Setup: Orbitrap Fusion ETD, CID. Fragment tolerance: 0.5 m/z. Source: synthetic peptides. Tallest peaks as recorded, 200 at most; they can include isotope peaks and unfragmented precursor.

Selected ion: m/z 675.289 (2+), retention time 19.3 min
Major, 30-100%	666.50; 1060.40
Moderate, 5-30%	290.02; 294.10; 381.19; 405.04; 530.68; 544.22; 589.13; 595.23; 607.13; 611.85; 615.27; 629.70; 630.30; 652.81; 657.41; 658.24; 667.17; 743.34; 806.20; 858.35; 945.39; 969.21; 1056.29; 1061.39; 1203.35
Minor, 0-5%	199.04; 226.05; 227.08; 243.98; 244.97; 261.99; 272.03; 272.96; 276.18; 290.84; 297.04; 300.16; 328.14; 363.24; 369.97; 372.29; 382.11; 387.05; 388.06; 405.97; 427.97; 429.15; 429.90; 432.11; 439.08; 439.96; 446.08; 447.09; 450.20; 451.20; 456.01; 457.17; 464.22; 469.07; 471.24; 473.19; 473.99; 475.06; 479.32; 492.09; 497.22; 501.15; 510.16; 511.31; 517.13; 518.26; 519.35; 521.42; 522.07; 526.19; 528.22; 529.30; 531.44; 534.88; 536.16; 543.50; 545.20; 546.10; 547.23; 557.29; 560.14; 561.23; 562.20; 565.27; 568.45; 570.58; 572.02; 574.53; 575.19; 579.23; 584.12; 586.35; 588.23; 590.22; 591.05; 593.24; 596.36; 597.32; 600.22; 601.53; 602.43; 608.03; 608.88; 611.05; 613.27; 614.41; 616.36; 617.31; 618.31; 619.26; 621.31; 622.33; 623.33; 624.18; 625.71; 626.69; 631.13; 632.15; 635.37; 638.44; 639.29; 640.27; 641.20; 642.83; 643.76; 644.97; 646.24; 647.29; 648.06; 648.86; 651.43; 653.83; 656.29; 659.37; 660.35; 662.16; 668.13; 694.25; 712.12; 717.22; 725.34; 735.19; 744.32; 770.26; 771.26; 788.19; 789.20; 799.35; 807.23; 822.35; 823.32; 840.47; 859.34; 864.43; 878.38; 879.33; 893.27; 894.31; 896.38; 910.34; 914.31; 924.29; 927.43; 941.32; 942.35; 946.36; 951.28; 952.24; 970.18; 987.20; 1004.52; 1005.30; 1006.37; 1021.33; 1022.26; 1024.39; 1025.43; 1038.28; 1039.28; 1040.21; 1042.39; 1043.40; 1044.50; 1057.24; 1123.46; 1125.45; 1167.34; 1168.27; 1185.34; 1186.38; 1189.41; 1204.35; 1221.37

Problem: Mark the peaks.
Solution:
- 294.10: y2 +FK
- 381.19: y3 +S
- 544.22: y4 +Y
- 615.27: y5 +A
- 743.34: y6 +K
- 858.35: y7 +D
- 945.39: y8 +S
- 473.19: y8 2+
- 1060.40: y9 +D
- 530.68: y9 2+
- 595.23: y10 2+ +E
- 290.02: b2 +C[Carbamidomethyl]E
- 405.04: b3 +D
- 492.09: b4 +S
- 607.13: b5 +D
- 735.19: b6 +K
- 806.20: b7 +A
- 969.21: b8 +Y
- 1056.29: b9 +S
- 1203.35: b10 +F
- 276.18: y2-H2O
- 597.32: y5-H2O
- 1042.39: y9-H2O
- 387.05: b3-H2O
- 589.13: b5-H2O
- 788.19: b7-H2O
- 951.28: b8-H2O
- 1038.28: b9-H2O
- 1185.34: b10-H2O
- 261.99: a2
- 666.50: prec-H2O 2+
- 667.17: prec-NH3 2+
- 382.11: y3 isotope
- 405.97: b3 isotope
- 545.20: y4 isotope
- 608.03: b5 isotope
- 616.36: y5 isotope
- 744.32: y6 isotope
- 807.23: b7 isotope
- 859.34: y7 isotope
- 946.36: y8 isotope
- 970.18: b8 isotope
- 1043.40: y9-H2O isotope
- 1057.24: b9 isotope
- 1061.39: y9 isotope
- 1204.35: b10 isotope

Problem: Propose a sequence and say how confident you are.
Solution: C[Carbamidomethyl]EDSDKAYSFK, probability 99%

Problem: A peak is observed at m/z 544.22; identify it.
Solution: The signal at m/z 544.22 is annotated y4: the last 4 residues (YSFK), charge 1+.

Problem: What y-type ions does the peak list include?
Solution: y2, y3, y4, y5, y6, y7, y8, y9 and y10.